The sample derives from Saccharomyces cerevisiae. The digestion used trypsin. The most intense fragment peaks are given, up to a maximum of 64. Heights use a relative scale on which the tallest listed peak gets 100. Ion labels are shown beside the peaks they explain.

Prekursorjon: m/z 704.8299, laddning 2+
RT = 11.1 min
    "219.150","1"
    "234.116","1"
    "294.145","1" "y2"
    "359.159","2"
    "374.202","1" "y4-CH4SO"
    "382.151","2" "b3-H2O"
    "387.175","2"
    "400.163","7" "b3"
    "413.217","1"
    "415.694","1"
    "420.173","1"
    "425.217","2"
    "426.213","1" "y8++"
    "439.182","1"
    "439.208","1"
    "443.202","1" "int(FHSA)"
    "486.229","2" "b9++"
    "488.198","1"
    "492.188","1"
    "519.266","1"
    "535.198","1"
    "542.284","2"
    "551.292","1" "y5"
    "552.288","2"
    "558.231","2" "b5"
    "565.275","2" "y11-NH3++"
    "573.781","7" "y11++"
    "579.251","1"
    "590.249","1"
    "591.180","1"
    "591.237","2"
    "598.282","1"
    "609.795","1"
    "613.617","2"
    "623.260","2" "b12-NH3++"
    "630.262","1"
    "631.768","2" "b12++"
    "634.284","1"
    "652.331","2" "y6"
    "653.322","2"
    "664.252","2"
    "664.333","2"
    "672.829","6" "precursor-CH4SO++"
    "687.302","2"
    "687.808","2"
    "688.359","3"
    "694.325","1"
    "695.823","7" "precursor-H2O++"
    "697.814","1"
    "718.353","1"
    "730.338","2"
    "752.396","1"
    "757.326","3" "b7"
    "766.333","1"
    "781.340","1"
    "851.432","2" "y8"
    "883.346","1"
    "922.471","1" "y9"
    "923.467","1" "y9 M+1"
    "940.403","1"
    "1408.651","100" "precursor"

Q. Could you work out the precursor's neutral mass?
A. 1407.645 Da, i.e. (m/z − 1.00728) × 2.

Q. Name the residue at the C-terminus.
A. Lysine, symbol K.

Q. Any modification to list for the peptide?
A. Yes, the peptide is modified: oxidation on M12.

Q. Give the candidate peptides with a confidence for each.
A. DFHSAAQTLGSM(ox)K - almost certain, 99%